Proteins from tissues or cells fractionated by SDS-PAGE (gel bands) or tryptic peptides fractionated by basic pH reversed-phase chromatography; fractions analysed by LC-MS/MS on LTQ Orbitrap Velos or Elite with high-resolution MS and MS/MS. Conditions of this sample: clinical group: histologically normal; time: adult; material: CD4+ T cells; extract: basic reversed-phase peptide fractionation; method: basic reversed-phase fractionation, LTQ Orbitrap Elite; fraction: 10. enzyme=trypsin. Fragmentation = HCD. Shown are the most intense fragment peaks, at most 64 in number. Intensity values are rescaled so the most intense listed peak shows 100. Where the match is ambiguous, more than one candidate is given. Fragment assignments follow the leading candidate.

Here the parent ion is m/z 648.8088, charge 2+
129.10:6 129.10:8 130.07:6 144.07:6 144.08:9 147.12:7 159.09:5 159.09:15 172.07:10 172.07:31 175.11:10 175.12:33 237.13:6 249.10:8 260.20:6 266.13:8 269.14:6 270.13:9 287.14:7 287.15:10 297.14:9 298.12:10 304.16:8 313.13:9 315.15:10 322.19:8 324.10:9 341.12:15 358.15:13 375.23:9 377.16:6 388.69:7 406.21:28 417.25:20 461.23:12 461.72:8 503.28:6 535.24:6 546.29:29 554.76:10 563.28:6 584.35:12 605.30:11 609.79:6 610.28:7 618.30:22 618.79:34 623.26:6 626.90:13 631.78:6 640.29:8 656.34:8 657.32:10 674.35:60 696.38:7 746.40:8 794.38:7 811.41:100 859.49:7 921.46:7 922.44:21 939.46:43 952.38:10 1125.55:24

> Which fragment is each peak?
811.41 y6; 674.35 y5; 939.46 y7; 175.12 y1; 172.07 b1; 546.29 y4; 406.21 y6++; 1125.55 y8; 922.44 y7-NH3; 417.25 y3; 159.09 immonium W; 341.12 b2-NH3; 358.15 b2; 461.23 y7-H2O++; 657.32 y5-NH3; 554.76 y8-NH3++; 144.08 a1; 656.34 y5-H2O; 304.16 y2; 640.29 prec-NH3++; 461.72 y7-NH3++; 794.38 y6-NH3; 921.46 y7-H2O; 287.14 y2-NH3; 563.28 y8++; 623.26 b4

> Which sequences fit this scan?
#1 [Carbamyl]-QWQHQELER | firm